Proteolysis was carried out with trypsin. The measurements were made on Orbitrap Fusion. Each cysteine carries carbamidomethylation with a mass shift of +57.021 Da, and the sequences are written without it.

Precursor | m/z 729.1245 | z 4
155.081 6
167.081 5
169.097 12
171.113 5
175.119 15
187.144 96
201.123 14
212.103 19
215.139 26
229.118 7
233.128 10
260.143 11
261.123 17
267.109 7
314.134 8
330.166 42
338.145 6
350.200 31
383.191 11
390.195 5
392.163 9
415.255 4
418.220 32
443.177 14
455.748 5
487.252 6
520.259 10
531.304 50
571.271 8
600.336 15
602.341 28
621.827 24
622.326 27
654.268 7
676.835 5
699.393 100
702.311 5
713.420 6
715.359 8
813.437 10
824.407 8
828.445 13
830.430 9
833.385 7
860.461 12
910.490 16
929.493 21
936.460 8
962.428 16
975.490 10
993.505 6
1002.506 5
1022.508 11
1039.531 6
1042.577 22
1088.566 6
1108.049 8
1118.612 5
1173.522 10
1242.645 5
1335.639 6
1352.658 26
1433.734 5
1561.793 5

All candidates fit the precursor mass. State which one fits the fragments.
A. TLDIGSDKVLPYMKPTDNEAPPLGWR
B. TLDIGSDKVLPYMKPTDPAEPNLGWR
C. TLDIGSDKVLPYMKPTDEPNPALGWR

The peptide is TLDIGSDKVLPYMKPTDEPNPALGWR (C).

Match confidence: confident, 99%
Explained peaks: 169.097 int(PA); 171.113 int(IG); 175.119 y1; 187.144 a2; 201.123 int(LD-CO); 212.103 int(PN); 215.139 b2; 229.118 int(LD); 233.128 int(PY-CO); 260.143 int(MK); 261.123 int(PY); 314.134 int(PTD); 330.166 b3; 350.200 y6 2+; 392.163 int(PYM); 418.220 y3; 443.177 int(PTDE); 455.748 y8 2+; 520.259 int(PYMK); 531.304 y4; 602.341 y5; 654.268 int(PTDEPN); 676.835 y12 2+; 699.393 y6; 813.437 y7; 830.430 b8; 910.490 y8; 929.493 b9; 936.460 y16 2+; 993.505 b18-H2O 2+; 1002.506 b18 2+; 1022.508 y9-NH3; 1039.531 y9; 1042.577 b10; 1108.049 b20 2+; 1335.639 y12-NH3; 1352.658 y12; 1433.734 b13